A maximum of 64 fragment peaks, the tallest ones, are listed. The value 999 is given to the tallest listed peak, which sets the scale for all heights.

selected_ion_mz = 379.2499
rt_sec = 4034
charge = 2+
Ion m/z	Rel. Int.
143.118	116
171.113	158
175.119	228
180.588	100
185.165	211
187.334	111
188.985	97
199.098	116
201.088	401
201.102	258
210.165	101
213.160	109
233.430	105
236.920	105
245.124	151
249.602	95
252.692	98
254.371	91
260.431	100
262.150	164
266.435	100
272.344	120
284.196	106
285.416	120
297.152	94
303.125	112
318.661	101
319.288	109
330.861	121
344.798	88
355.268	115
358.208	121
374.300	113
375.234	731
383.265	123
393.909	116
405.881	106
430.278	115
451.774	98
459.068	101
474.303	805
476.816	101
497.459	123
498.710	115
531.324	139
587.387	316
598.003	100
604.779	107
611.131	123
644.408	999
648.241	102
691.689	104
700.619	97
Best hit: LGLVLSR
Confidence in the match: 99%
PTMs: none; Precursor error: -0.7 ppm; Observed mass: 756.485 Da; Order taken from the database: none
Ion assignments:
a2 143.118
b2 171.113
y1 175.119
int(LV-CO) 185.165
int(LV) 213.160
y2-NH3 245.124
y2 262.150
b3 284.196
a4 355.268
y3-NH3 358.208
y3 375.234
b4 383.265
y4 474.303
y5 587.387
y6 644.408

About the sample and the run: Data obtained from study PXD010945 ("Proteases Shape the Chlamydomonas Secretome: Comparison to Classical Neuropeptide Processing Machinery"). The biological material was derived from Chlamydomonas reinhardtii. Conditions of this sample: material: soluble secretome of mating gametes; extract: SDS-PAGE gel slice, tryptic digest. Digestion was done with trypsin. Instrument = Orbitrap Fusion.